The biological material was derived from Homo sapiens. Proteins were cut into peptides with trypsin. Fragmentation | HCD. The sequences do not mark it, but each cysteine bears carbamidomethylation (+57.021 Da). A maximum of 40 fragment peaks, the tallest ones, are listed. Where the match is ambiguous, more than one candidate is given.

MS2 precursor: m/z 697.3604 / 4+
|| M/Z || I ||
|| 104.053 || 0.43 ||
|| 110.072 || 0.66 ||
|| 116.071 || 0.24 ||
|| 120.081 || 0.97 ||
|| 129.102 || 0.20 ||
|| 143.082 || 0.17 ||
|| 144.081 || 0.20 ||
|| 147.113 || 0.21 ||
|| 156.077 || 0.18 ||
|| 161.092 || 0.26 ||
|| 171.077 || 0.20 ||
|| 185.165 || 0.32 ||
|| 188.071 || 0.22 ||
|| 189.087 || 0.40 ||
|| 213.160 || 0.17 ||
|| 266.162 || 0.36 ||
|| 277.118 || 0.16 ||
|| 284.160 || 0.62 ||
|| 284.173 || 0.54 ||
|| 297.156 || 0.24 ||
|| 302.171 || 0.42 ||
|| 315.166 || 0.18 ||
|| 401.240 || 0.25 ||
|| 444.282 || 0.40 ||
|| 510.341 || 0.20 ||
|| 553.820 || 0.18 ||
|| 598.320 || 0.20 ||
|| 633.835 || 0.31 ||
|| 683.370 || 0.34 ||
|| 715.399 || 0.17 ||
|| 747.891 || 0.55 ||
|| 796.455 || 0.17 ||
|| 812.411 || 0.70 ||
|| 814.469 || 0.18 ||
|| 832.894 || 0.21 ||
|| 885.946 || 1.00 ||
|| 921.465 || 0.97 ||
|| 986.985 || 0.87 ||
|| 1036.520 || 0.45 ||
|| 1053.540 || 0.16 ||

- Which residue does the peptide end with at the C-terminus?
  K, that is, lysine.

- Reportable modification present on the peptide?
  No, none.

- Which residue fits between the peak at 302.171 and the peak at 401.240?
  Spacing 99.069 -> valine (V), residue mass 99.068.

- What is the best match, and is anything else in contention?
  STLVAGSVVMAFEEVCPDRIDLIHK (prob. 0.99)

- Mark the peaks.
  immonium M 104.053, immonium H 110.072, immonium F 120.081, y1-H2O 129.102, y1 147.113, a2 161.092, b2-H2O 171.077, LV-CO internal 185.165, b2 189.087, LV internal 213.160, y2-H2O 266.162, FE internal 277.118, b3-H2O 284.160, y2 284.173, b3 302.171, VAGS internal 315.166, b4 401.240, y4 510.341, y9++ 553.820, b7-H2O 598.320, y10++ 633.835, y11++ 683.370, b8 715.399, y12++ 747.891, b9-H2O 796.455, y13++ 812.411, b9 814.469, y14++ 885.946, y15++ 921.465, y16++ 986.985, y17++ 1036.520

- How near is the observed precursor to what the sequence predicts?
  The m/z should be 697.3608 in theory, so the error is -0.6 ppm.